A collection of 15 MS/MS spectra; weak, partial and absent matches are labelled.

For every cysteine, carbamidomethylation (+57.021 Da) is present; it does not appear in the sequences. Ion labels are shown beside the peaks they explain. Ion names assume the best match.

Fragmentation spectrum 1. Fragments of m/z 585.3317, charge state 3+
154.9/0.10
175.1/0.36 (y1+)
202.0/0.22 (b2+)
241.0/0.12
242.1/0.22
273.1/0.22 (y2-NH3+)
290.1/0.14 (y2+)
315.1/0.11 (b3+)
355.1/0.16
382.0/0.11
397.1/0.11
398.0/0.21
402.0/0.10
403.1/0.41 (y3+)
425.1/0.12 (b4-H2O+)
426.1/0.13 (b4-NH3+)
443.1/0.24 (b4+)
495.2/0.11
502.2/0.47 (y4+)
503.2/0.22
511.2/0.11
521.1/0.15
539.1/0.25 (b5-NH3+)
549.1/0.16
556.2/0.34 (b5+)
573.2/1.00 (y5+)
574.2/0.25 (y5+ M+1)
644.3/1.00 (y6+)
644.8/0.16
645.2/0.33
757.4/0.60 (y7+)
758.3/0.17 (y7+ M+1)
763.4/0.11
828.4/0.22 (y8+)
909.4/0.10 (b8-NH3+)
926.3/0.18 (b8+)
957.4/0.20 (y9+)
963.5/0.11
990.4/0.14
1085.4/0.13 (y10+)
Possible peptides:
* SNLQLLQEALAAVIDR: 99%

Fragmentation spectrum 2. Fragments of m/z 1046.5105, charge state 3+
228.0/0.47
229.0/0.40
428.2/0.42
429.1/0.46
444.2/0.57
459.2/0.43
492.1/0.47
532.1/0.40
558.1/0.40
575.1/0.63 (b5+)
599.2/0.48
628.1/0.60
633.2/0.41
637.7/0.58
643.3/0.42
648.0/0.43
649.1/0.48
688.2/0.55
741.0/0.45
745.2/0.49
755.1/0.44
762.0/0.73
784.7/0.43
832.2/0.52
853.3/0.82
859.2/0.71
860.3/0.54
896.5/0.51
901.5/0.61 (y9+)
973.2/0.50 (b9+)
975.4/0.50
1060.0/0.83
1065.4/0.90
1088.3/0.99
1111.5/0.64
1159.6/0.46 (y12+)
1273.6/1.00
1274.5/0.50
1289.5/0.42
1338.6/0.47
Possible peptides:
* QDIMSMVAPAGPM(+15.99)YQAGTLSGNPLAMTAGIK: 45%
* QDIMSM(+15.99)VAPAGPMYQAGTLSGNPLAMTAGIK: 10%
The peaks do not settle the modification site.

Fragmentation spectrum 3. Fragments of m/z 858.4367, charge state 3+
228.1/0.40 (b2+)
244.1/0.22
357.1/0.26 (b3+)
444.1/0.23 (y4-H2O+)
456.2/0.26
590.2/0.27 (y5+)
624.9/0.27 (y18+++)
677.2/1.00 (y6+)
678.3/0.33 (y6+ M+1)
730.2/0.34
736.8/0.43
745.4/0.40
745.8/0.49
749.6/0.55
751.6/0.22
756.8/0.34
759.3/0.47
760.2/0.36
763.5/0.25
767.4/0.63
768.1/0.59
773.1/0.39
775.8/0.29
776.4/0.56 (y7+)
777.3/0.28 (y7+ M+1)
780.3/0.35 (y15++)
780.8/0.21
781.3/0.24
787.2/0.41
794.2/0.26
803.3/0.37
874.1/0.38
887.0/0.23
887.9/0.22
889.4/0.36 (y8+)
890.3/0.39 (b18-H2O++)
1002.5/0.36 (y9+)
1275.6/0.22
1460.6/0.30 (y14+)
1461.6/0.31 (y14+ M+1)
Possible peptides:
* INEGDTAVVDVGESGQIIVSKGEEK: 90%

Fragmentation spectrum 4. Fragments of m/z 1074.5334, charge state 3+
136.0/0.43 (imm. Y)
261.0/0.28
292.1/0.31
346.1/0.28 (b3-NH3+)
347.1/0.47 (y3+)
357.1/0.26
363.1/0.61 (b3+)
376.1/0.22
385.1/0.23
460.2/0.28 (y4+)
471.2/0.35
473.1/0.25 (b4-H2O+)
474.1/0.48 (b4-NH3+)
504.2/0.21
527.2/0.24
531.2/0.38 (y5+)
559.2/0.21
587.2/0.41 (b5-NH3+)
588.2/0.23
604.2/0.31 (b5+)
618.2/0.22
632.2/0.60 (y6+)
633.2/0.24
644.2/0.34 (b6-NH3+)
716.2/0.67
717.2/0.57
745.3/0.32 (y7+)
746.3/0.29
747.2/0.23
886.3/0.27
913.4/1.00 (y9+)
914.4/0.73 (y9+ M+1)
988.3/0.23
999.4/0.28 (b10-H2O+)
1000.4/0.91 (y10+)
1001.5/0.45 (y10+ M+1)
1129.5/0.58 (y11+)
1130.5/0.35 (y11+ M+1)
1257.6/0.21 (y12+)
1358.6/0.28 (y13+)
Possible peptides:
* QAYQLGAGLDPYLEENTTQESPALTALAEK: 90%

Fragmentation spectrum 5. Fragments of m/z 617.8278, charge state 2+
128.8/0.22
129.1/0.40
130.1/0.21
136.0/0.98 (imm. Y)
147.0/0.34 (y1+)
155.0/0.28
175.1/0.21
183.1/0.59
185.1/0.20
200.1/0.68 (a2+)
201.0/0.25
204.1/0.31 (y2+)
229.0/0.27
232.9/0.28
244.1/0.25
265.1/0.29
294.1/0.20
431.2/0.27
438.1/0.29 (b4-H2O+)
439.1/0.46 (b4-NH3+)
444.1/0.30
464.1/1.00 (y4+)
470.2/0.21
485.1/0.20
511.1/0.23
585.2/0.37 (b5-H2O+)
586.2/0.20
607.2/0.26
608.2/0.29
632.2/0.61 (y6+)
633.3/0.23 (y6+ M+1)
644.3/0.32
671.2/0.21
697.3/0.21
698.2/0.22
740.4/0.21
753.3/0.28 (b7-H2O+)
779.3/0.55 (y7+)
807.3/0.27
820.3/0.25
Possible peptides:
* QVIDFPAPYGK: 99%

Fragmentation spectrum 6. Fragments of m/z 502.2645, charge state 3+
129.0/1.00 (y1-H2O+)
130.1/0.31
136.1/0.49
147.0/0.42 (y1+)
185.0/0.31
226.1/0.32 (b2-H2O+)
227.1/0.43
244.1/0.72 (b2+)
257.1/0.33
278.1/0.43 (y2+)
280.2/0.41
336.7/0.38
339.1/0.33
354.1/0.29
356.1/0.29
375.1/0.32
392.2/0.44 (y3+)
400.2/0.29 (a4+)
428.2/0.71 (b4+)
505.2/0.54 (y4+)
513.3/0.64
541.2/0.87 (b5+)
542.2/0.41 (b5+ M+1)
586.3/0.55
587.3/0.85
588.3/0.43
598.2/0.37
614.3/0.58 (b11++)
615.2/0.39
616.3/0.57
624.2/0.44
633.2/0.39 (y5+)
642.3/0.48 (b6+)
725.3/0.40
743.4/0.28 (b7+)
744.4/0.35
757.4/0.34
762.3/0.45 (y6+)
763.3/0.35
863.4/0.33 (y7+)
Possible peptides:
* SRPSLTTEQINMK: 99%

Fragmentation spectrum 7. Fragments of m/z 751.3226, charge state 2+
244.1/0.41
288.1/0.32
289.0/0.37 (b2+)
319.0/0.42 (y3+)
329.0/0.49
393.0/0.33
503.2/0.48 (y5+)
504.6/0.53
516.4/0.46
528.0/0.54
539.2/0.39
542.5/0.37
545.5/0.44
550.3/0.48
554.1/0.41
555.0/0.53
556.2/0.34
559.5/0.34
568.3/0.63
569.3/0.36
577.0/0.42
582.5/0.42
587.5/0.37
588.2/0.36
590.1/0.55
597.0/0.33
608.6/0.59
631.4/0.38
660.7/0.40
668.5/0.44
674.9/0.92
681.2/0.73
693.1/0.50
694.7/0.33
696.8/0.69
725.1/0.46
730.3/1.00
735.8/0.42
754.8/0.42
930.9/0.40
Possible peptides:
* CQGNFYNDALDGK: 90%

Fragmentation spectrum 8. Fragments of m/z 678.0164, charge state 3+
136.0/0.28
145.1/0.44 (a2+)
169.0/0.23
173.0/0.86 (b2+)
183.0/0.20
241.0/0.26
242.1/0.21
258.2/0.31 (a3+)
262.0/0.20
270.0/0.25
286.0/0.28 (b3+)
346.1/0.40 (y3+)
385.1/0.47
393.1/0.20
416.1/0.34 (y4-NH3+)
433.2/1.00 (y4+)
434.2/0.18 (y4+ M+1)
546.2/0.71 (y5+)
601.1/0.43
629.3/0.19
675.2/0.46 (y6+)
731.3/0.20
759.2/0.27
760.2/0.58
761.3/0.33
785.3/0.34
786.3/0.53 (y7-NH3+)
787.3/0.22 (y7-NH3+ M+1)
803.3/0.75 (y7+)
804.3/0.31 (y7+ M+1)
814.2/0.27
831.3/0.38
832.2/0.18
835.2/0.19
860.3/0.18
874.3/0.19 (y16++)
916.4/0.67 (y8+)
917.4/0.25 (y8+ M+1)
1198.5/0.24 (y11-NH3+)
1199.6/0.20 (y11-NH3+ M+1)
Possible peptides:
* TALPATDFNNALQEISAQK: 90%

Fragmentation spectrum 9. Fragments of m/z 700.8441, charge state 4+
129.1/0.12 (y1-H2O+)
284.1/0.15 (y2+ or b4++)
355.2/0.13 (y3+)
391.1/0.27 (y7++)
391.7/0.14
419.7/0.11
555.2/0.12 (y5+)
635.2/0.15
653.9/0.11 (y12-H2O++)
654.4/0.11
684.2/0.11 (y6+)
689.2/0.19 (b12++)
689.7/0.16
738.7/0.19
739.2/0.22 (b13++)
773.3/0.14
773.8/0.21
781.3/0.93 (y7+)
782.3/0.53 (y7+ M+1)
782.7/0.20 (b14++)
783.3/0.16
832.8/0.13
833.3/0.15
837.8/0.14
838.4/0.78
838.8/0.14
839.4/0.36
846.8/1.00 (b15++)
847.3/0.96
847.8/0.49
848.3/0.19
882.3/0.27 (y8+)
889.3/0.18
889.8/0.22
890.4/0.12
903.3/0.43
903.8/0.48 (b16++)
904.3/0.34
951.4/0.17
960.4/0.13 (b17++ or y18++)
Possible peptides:
* KYDCANESRPGVVSELLTPEEAAHK: 99%

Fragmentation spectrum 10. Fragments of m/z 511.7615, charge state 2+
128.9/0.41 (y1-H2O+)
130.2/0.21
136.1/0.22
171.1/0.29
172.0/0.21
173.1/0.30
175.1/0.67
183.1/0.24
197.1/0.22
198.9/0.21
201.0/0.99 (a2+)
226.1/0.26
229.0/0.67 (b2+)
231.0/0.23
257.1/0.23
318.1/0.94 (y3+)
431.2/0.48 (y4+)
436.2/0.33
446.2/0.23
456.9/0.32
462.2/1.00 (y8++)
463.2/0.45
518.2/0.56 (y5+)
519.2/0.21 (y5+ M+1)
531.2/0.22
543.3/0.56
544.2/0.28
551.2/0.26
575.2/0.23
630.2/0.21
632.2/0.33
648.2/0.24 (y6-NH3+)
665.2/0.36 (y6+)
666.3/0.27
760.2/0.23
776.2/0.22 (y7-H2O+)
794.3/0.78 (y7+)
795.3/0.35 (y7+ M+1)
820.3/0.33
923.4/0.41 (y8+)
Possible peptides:
* VEEFSIGNK: 99%

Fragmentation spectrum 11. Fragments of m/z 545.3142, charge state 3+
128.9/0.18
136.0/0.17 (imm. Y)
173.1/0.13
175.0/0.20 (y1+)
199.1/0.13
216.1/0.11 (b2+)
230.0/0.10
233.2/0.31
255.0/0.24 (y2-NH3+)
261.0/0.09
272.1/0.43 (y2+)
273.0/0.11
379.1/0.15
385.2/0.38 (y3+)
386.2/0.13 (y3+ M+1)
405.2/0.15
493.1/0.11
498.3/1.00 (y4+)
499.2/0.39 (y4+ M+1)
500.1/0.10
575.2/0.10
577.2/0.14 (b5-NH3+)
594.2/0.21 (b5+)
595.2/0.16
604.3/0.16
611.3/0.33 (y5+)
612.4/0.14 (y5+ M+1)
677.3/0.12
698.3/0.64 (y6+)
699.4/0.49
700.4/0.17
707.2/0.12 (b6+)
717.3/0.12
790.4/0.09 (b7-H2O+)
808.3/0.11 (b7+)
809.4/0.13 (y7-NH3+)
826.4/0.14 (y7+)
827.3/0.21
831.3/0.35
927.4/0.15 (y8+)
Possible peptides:
* SKTNYLTQSLLLPR: 99%

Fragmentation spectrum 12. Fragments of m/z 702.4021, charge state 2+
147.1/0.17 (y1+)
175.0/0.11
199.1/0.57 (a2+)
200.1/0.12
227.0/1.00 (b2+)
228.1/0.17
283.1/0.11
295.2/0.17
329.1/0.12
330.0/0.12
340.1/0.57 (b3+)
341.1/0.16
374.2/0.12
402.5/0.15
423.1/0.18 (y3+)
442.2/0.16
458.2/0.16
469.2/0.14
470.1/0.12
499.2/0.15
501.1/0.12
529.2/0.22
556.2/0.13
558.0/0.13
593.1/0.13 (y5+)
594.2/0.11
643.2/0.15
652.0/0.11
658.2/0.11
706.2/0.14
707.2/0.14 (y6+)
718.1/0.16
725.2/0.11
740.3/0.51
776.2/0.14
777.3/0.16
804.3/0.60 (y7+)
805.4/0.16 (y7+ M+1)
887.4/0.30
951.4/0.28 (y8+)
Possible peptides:
* ILLLFPNAVM(+15.99)EK: 99%

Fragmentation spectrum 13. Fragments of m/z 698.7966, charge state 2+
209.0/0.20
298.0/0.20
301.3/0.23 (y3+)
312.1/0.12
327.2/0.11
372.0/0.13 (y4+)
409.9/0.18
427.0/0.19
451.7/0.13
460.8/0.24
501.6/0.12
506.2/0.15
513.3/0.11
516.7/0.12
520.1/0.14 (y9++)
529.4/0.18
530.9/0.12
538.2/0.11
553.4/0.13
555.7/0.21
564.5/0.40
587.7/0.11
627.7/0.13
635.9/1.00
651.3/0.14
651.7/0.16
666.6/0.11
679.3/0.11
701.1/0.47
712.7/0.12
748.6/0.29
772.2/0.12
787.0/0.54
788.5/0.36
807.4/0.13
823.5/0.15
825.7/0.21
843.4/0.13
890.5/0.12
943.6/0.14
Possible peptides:
* DENCYPM(+15.99)VAPGK: 90%

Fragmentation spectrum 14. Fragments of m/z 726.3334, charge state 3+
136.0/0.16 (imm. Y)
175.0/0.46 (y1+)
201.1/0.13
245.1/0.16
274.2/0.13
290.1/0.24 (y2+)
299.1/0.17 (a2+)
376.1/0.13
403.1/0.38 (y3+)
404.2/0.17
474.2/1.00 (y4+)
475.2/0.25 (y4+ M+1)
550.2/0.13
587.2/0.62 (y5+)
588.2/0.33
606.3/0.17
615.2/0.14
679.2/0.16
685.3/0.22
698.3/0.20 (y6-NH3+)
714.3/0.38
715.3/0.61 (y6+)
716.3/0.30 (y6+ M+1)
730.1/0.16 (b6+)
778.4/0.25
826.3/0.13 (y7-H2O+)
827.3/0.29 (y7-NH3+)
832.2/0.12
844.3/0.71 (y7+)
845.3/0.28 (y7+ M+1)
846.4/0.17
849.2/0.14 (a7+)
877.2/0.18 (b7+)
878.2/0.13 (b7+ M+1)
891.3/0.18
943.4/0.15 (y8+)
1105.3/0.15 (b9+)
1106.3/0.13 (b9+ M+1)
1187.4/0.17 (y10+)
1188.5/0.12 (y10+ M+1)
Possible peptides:
* YYGGCEFIDEVEQIAIDR: 99%

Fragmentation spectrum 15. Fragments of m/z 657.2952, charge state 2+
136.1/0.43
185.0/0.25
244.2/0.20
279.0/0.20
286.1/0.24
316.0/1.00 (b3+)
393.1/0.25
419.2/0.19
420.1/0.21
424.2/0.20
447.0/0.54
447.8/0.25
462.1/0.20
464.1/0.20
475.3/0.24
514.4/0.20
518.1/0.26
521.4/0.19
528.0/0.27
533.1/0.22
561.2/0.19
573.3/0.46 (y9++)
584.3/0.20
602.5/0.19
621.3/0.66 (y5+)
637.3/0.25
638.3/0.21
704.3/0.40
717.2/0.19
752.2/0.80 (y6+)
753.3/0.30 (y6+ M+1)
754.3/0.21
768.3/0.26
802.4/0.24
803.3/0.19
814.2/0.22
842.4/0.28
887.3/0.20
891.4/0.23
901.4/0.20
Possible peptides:
* (-17.03)-QGM(+15.99)FVMPFMAR: 75%
* (-17.03)-QGMFVMPFM(+15.99)AR: 10%
* (-17.03)-QGMFVM(+15.99)PFMAR: 5%
The peaks do not settle the modification site.

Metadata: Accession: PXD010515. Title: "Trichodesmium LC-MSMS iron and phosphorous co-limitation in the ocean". Organism: Trichodesmium erythraeum IMS101. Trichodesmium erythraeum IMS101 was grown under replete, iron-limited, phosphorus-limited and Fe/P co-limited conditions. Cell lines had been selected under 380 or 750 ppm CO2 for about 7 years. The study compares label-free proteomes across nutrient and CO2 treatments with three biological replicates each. Sample details: strain: IMS101. The peptides come from proteins digested with trypsin. Measured on Orbitrap Fusion. Low-resolution MS/MS; allow 0.5 m/z on fragment masses.